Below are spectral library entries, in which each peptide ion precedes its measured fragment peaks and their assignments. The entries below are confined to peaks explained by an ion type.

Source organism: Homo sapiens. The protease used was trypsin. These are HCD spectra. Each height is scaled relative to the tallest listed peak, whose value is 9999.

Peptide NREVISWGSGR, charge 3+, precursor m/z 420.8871
<peaks>
102.056 : 839 imm(E)
112.087 : 517 imm(R-NH3)
158.093 : 807 y1-NH3
159.092 : 5297 imm(W)
173.129 : 668 int. IS-CO
175.119 : 2988 y1
183.113 : 401 int. IS-H2O
201.123 : 698 int. IS
215.114 : 387 y2-NH3
246.124 : 1389 int. SW-CO
273.127 : 1672 y5-NH3^2+
274.119 : 883 int. SW
319.173 : 812 y3
359.167 : 508 y4-NH3
376.194 : 9999 y4
400.195 : 1830 b3
471.268 : 1461 a4
499.263 : 6640 b4
562.274 : 3261 y5
584.351 : 1564 a5
612.347 : 2763 b5
631.294 : 787 y6-H2O
649.306 : 4502 y6
681.370 : 1377 b6-H2O
699.380 : 2236 b6
</peaks>
How sure: very strong, 99%

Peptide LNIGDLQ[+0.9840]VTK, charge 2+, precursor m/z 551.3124
<peaks>
84.081 : 390 imm(K-NH3)
86.097 : 9999 imm(L/I)
87.056 : 202 imm(N)
88.040 : 197 imm(D)
129.102 : 580 y1-H2O
130.086 : 256 y1-NH3
143.118 : 445 int. IG-CO
147.112 : 433 y1
171.112 : 294 int. IG
173.128 : 129 int. VT-CO
183.113 : 655 int. VT-H2O
200.139 : 466 a2
201.123 : 510 int. VT
211.107 : 500 b2-NH3
228.134 : 1789 b2
229.117 : 272 int. DL
248.161 : 301 y2
286.138 : 298 int. IGD
347.227 : 221 y3
589.351 : 167 y5
761.403 : 734 y7
874.486 : 439 y8
</peaks>
How sure: very strong, 99%

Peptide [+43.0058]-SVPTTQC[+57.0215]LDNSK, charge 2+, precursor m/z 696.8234
<peaks>
147.113 : 828 y1
171.113 : 1224 int. PT-CO
181.097 : 299 int. PT-H2O
199.108 : 1445 int. PT
202.081 : 329 int. NS
212.103 : 2407 b2-H2O
230.113 : 302 b2
234.145 : 590 y2
317.109 : 854 int. DNS
348.188 : 1159 y3
428.214 : 651 b4
463.216 : 1058 y4
474.211 : 583 y8-H2O^2+
573.263 : 986 y10-H2O^2+
573.762 : 1106 y10-NH3^2+
576.299 : 855 y5
582.271 : 9999 y10^2+
631.805 : 484 y11^2+
719.305 : 277 y6-NH3
736.330 : 2510 y6
864.391 : 1362 y7
965.432 : 3532 y8
1066.484 : 2910 y9
1145.520 : 598 y10-H2O
1146.523 : 808 y10-H2O iso1
1163.535 : 8256 y10
</peaks>
How sure: very strong, 99%